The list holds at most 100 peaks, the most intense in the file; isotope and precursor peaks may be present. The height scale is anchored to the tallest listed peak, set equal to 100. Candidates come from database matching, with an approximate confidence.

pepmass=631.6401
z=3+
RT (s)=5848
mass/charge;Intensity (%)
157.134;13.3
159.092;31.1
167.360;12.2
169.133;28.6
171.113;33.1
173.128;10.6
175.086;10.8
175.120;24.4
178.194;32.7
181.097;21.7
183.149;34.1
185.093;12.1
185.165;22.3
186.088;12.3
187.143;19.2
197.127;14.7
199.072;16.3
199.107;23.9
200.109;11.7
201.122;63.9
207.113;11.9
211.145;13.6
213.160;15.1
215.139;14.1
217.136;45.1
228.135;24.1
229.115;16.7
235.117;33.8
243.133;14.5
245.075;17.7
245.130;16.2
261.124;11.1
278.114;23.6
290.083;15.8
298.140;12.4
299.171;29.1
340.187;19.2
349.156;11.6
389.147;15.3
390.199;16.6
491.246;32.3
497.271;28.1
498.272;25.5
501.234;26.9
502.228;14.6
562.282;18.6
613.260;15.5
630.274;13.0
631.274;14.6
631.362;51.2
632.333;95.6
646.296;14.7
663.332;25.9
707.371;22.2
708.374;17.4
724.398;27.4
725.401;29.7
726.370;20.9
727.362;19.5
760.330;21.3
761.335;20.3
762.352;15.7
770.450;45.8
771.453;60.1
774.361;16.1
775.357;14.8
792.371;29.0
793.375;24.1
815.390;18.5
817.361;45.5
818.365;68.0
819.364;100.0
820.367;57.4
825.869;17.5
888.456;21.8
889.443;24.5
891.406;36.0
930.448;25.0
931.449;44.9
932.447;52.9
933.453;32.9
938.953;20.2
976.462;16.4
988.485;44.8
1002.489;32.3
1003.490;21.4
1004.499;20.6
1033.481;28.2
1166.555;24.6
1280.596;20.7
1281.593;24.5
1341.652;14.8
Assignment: LSFGLEDEPLETATKEN
Chance of being right: 0.99
Also possible: -
Modified residues: none; Chemical formula: C82H129N19O32; Theoretical neutral mass: 1891.9051 Da; Matched intensity: 13%; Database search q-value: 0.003; Source protein: Erlin-2 (ERLIN2, O94905); Location: 323-339; Neutral mass: 1891.898 Da
Annotated peaks:
  390.20 y3 +KEN
  491.25 y4 +T
  562.28 y5 +A
  663.33 y6 +T
  792.37 y7 +E
  201.12 b2 +LS
  891.41 b8
  245.08 y2-17
  646.30 y6-17
  774.36 y7-18
  173.13 a2
  775.36 y7-18+i
  793.38 y7+i

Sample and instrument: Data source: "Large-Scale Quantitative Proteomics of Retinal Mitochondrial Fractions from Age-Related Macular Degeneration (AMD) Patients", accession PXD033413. Material from Homo sapiens was analysed. Sample details: material: retinal pigment epithelium, organelle-enriched fraction; clinical group: no AMD (Minnesota Grading System stage 1). Proteins were digested with trypsin. Acquisition was done on Orbitrap Fusion Lumos.